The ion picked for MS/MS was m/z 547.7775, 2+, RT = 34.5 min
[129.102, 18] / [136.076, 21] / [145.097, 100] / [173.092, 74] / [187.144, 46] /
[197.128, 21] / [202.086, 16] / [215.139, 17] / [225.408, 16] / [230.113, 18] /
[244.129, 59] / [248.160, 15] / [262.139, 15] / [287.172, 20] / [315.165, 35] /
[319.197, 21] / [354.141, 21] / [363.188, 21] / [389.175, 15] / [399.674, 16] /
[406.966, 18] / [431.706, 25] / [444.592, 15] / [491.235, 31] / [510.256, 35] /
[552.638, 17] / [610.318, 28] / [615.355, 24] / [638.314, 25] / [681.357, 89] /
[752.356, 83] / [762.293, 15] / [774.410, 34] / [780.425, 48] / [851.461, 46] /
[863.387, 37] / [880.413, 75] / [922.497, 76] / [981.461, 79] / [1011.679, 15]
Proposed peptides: {"ITQNQFTDK": "99%"}
Theoretical neutral mass: 1093.5404 Da
Mass error: +0.1 ppm
Explained intensity: 43%
Protein match: Clp R domain-containing protein (CHLRE_02g090850v5, A0A2K3E193)
Taxon: Chlamydomonas reinhardtii
Order not fixed by the main ion series: D8-K9
Peak assignments: 262.139: y2, 363.188: y3, 510.256: y4, 638.314: y5, 752.356: y6, 880.413: y7, 981.461: y8, 491.235: y8++, 215.139: b2, 129.102: y1-H2O, 244.129: y2-H2O, 863.387: y7-NH3, 431.706: y7-H2O++, 197.128: b2-H2O, 187.144: a2, 230.113: int. TQ

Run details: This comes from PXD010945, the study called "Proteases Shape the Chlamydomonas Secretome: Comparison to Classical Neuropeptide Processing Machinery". This one is from Chlamydomonas reinhardtii. Sample details: material: soluble secretome of mating gametes; extract: SDS-PAGE gel slice, tryptic digest. Enzyme: trypsin. MS used: Orbitrap Fusion.